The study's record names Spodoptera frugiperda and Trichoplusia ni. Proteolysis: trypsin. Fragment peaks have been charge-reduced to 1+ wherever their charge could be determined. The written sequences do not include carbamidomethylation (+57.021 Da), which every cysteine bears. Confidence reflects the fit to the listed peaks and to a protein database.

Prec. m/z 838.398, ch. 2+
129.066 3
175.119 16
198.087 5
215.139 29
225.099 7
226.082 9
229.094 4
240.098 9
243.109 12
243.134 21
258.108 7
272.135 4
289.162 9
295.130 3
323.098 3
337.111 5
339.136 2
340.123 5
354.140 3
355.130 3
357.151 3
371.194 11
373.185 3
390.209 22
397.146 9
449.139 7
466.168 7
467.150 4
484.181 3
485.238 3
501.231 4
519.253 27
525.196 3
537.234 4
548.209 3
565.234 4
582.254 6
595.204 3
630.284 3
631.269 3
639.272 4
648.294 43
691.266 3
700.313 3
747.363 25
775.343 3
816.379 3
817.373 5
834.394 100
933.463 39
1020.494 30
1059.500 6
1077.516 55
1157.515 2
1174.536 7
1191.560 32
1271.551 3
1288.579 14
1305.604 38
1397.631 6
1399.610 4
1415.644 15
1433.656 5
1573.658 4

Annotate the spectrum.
{"175.119": "y1", "289.162": "y2", "390.209": "y3", "519.253": "y4", "648.294": "y5", "747.363": "y6", "834.394": "y7", "933.463": "y8", "1020.494": "y9", "1077.516": "y10", "1191.560": "y11", "1305.604": "y12", "1433.656": "y13", "243.134": "b2", "371.194": "b3", "485.238": "b4", "272.135": "y2-NH3", "373.185": "y3-NH3", "630.284": "y5-H2O", "631.269": "y5-NH3", "816.379": "y7-H2O", "817.373": "y7-NH3", "1059.500": "y10-H2O", "1174.536": "y11-NH3", "1288.579": "y12-NH3", "1415.644": "y13-H2O", "582.254": "b5-NH3", "639.272": "b6-NH3", "215.139": "a2", "229.094": "int(NN)", "240.098": "int(EQ-H2O)", "243.109": "int(QN)", "258.108": "int(EQ)", "357.151": "int(QNN)"}

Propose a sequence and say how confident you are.
#1 LEQNNGSVSVEETNR (0.99)

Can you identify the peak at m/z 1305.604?
m/z 1305.604 is y12: the last 12 residues (NNGSVSVEETNR), charge 1+.

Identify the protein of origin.
tRNA (Guanine-N(7)-)-methyltransferase non-catalytic subunit wuho (LOC126912713, A0A9R0EAS1, Spodoptera frugiperda), residues 314 to 328.

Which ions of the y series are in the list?
y1, y2, y3, y4, y5, y6, y7, y8, y9, y10, y11, y12 and y13.